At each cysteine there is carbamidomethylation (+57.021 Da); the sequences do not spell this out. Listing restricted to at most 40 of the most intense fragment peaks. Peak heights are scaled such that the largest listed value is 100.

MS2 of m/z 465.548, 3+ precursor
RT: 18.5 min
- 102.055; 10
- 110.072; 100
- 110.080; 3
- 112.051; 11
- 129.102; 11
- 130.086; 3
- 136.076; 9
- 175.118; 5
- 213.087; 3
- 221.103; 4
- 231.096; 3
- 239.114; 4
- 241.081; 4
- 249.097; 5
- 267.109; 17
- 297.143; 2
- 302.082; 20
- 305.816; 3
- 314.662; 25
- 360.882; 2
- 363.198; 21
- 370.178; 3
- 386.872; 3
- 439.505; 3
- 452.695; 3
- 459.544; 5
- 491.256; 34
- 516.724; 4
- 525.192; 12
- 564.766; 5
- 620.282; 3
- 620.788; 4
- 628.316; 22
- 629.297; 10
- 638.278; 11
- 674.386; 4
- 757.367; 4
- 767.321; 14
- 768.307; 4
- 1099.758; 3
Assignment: HEEELEHQTSR
Confidence in the match: almost certain, 99%
Mods: none | Elemental formula: C56H87N19O23 | Backbone bonds with an ion: 8 of 10 | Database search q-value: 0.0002 | Stretches of unproven order: T9-S10
Peak identities:
- 102.055; 10 immonium E
- 110.072; 100 immonium H
- 110.080; 3 unknown
- 112.051; 11 unknown
- 129.102; 11 unknown
- 130.086; 3 unknown
- 136.076; 9 unknown
- 175.118; 5 y1
- 213.087; 3 unknown
- 221.103; 4 unknown
- 231.096; 3 unknown
- 239.114; 4 a2
- 241.081; 4 unknown
- 249.097; 5 b2-H2O
- 267.109; 17 b2
- 297.143; 2 unknown
- 302.082; 20 unknown
- 305.816; 3 unknown
- 314.662; 25 y5++
- 360.882; 2 unknown
- 363.198; 21 y3
- 370.178; 3 y6-H2O++
- 386.872; 3 unknown
- 439.505; 3 unknown
- 452.695; 3 b7++
- 459.544; 5 precursor-H2O+++
- 491.256; 34 y4
- 516.724; 4 b8++
- 525.192; 12 b4
- 564.766; 5 y9++
- 620.282; 3 y10-H2O++
- 620.788; 4 y10-H2O++ isotope
- 628.316; 22 y5
- 629.297; 10 y10++
- 638.278; 11 b5
- 674.386; 4 unknown
- 757.367; 4 y6
- 767.321; 14 b6
- 768.307; 4 unknown
- 1099.758; 3 unknown

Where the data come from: Species of origin: Arabidopsis thaliana. Conditions of this sample: strain: Columbia-0; genotype: wild type. Cleaved with trypsin. The instrument was Q Exactive HF, and the fragmentation method was HCD.